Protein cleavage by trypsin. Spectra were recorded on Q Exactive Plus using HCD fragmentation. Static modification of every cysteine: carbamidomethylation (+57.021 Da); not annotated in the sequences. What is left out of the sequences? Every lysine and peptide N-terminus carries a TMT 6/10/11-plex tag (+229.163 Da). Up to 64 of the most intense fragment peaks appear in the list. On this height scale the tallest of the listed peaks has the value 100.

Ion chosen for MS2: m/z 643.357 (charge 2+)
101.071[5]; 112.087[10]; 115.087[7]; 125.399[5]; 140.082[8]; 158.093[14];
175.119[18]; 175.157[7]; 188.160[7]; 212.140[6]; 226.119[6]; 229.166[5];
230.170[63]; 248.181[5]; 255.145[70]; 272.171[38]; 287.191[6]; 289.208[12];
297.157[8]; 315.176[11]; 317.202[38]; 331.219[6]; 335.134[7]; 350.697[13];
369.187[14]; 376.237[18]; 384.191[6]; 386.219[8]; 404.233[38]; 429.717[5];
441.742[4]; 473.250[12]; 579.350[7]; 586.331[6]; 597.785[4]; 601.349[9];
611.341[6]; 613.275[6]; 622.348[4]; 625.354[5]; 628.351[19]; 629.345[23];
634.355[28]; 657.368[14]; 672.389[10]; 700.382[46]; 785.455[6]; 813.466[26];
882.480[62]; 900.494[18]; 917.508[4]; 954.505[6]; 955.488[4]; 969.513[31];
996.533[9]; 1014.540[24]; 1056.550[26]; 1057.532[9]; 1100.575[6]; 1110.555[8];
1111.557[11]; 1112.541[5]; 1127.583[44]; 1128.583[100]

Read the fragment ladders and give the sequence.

The precursor has m/z 643.357 and charge 2+, which gives a neutral mass of 1284.699 Da.

y series, C-terminal end first, starting from the mass of water plus a proton (19.018):
y1 175.119: +156.101 = R
y2 272.171: +97.052 = P
y3 386.219: +114.048 = N
y4 473.250: +87.031 = S
y5 586.331: +113.081 = L/I
y6 657.368: +71.037 = A
y8 882.480: +225.112 = tentatively P + Q, order unknown
y9 969.513: +87.033 = S
Gap from the last y ion to MH+: 316.19 = S with the terminal +229.16

b-ion ladder, read starting at the N-terminus, from a single proton (1.007):
b1 317.202: +316.195 = S with the terminal +229.16
b2 404.233: +87.031 = S
b4 629.345: +225.112 = tentatively P + Q, order unknown
b5 700.382: +71.037 = A
b6 813.466: +113.084 = L/I
b7 900.494: +87.028 = S
b8 1014.540: +114.046 = N
From the last b ion to the whole peptide (MH+, less water): 253.16 = tentatively P + R, order unknown

Together the steps give SS[225.112]ALSNPR, with each open stretch written as its mass. Any L could be I.

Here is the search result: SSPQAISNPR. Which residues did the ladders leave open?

225.112 = PQ (calculated 225.111)
Total: 1284.699 Da calculated, 1284.699 Da from the precursor.

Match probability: 99%
Fragment matches:
ion	m/z
imm Q	101.07
imm R-NH3	112.09
y1-NH3+	158.09
y1+	175.12
internal PQ	226.12
tag ion	230.17
y2-NH3+	255.15
y2+	272.17
a1+	289.21
internal PQA	297.16
b1+	317.20
y3-NH3+	369.19
a2+	376.24
y3+	386.22
b2+	404.23
y8++	441.74
y4+	473.25
y5+	586.33
a4+	601.35
b4-H2O+	611.34
b4+	629.35
p-H2O++	634.36
y6+	657.37
a5+	672.39
b5+	700.38
b6+	813.47
y8+	882.48
b7+	900.49
y9+	969.51
b8-H2O+	996.53
b8+	1014.54